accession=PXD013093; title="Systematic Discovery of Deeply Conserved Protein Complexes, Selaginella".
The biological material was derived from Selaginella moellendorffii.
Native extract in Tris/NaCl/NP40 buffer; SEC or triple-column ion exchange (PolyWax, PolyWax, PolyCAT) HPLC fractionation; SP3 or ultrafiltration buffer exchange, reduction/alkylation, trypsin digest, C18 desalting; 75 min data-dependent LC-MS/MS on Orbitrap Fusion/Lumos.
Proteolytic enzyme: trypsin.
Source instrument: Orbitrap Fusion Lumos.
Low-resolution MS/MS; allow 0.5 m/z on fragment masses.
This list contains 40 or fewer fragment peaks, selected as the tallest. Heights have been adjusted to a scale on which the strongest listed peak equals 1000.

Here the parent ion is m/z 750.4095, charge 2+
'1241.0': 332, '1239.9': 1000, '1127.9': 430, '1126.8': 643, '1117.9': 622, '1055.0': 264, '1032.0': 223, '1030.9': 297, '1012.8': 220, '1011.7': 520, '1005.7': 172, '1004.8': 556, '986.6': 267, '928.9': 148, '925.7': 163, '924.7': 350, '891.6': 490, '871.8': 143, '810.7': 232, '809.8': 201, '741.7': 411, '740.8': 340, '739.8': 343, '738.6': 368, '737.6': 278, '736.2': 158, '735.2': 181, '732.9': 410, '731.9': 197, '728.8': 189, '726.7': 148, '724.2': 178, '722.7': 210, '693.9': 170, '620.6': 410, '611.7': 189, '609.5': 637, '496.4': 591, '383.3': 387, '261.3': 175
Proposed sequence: LFLDSDSLLLNLH (prob. 99%)
Modified residues: none
Molecular formula: C69H110N16O21
Theoretical neutral mass: 1498.8031 Da
Bonds covered: 10 of 12
Specificity: one end was not made by the enzyme
Order not shown by the fragments: N11-H13
Interpreted peaks: 261.3: b2; 383.3: y3; 496.4: y4; 609.5: y5; 611.7: y11-18^2+; 620.6: y11^2+; 693.9: y12^2+; 722.7: y6; 741.7: p-18^2+; 809.8: y7; 891.6: b8; 924.7: y8; 925.7: y8 isotope; 986.6: b9-18; 1004.8: b9; 1005.7: b9 isotope; 1011.7: y9; 1012.8: y9 isotope; 1117.9: b10; 1126.8: y10; 1127.9: y10 isotope; 1239.9: y11; 1241.0: y11 isotope